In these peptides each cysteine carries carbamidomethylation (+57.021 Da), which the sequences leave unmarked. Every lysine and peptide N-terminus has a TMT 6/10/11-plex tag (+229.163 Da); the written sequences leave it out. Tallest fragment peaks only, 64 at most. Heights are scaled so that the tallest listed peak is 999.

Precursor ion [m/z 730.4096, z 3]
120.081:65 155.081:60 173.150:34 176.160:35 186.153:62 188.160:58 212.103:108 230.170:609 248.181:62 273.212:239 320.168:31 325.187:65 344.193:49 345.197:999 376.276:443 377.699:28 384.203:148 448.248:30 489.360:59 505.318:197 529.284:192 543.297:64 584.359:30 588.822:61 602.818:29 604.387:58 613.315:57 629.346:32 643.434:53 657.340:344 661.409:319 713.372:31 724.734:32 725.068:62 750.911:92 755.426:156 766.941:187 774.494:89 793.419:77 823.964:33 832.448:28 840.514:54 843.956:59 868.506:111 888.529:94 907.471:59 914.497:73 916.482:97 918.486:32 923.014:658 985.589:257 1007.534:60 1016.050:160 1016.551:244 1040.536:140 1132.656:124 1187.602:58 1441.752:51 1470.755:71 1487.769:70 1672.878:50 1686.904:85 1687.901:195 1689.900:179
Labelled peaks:
y1 +K: 376.276
y2 +E: 505.318
y3 +V: 604.387
y4 +G: 661.409
y5 +I: 774.494
y6 +N: 888.529
y7 +P: 985.589
y8 +F: 1132.656
y11++ +PFR: 766.941
y12++ +N: 823.964
y14++ +PT: 923.014
b1 +D: 345.197
b3 +PT: 543.297
b4 +N: 657.340
b7++ +PFR: 529.284
b8++ +F: 602.818
b12++: 793.419
b14++ +VE: 907.471
y14-NH3++: 914.497
b7-NH3: 1040.536
b8-NH3: 1187.602
a4: 629.346
prec-NH3+++: 724.734
internal NP: 212.103
internal PNI: 325.187
internal PTNPFR: 713.372
immonium F: 120.081
tag ion: 230.170
prec-NH3+++ M+1: 725.068
Hits:
* DPTNPFRFPNIGVEK | high
Mods: only the fixed ones
Theoretical neutral mass: 2188.2046 Da
Precursor mass error: +1.1 ppm
Intensity explained: 66%
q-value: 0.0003
Protein: Disintegrin and metalloproteinase domain-containing protein 10 (ADAM10, O14672)
Location: 285-299
Protein's organism: Homo sapiens
Residues whose order the peaks leave open: P2-T3, P5-R7

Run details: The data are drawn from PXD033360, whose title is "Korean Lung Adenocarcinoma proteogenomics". Taxonomy: Homo sapiens. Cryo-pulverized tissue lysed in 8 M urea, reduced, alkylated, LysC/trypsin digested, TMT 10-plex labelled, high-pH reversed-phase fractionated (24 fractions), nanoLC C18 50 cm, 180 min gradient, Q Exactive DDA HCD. Sample details: material: lung tissue; clinical group: never-smoker lung adenocarcinoma without EGFR or ALK alteration; extract: tryptic peptides, high-pH reversed-phase fraction, global proteome; fraction: 12. Digestion enzyme: trypsin. Instrument and fragmentation method: Q Exactive, HCD.